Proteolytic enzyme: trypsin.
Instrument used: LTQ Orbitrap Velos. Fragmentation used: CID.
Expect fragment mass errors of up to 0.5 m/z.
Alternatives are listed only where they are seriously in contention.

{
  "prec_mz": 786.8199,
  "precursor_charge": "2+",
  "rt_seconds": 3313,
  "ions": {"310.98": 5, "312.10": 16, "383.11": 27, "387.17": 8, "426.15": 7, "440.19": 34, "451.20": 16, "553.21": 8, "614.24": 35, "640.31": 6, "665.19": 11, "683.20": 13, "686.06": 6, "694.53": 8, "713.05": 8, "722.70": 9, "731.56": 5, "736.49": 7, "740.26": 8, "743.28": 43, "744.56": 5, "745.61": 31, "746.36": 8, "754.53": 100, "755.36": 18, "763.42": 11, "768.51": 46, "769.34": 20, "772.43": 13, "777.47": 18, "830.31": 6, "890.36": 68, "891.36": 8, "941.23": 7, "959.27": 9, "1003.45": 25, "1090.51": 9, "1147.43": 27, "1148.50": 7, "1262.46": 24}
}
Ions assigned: 451.20 -> y3, 614.24 -> y4, 743.28 -> y5, 890.36 -> y6, 1003.45 -> y7, 1090.51 -> y8, 1147.43 -> y9, 1262.46 -> y10, 310.98 -> b2, 426.15 -> b3, 683.20 -> b6, 830.31 -> b7, 959.27 -> b8, 665.19 -> b6-H2O, 941.23 -> b8-H2O, 891.36 -> y6 13C, 1148.50 -> y9 13C
Assignment: M(ox)YDGSLFEYM(ox)ER - 99%
Modified residues: oxidation on M1 and oxidation on M10
Chemical formula: C68H97N15O24S2
Precursor mass error: -1.3 ppm
Intensity explained: 43%
Bond coverage: 8 of 11
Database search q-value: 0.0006
Precursor neutral mass: 1571.625 Da
Order not fixed by the main ion series: M1-Y2, M10-R12